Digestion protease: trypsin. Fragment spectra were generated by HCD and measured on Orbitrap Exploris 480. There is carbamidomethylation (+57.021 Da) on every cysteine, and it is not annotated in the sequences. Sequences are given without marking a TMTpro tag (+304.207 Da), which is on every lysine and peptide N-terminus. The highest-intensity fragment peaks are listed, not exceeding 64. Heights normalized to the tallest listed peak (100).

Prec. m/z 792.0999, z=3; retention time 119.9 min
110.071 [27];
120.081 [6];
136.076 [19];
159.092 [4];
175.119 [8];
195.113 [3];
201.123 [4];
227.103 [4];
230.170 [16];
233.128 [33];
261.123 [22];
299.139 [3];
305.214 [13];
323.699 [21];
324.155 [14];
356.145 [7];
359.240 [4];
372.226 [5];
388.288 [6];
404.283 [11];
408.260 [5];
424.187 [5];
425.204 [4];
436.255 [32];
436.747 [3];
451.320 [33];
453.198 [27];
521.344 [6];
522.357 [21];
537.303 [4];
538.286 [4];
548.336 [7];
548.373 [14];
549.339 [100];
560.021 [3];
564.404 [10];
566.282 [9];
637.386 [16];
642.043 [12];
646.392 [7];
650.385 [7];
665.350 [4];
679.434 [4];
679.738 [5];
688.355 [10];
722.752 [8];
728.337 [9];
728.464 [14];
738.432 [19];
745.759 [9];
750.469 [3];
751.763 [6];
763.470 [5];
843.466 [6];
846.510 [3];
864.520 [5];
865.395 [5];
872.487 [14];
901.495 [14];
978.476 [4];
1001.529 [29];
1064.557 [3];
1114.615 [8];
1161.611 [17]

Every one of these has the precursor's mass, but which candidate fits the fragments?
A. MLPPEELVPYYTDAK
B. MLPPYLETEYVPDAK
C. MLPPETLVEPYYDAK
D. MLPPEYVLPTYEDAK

A
Ion types: b and y; matched: 13 for A, 6 for B, 7 for C and 7 for D.

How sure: confident, 99%
Fragment matches: 136.076 -> imm. Y, 195.113 -> internal PP, 227.103 -> internal PE, 233.128 -> internal PY-CO, 261.123 -> internal PY, 305.214 -> intact tag, 324.155 -> internal PPE, 356.145 -> internal PEE, 408.260 -> a1, 424.187 -> internal PYY, 436.255 -> b1, 451.320 -> y1, 453.198 -> internal PPEE, 521.344 -> a2, 522.357 -> y2, 549.339 -> b2, 566.282 -> internal PPEEL, 637.386 -> y3, 646.392 -> b3, 665.350 -> internal PPEELV, 738.432 -> y4, 872.487 -> b5, 901.495 -> y5, 1001.529 -> b6, 1064.557 -> y6, 1114.615 -> b7, 1161.611 -> y7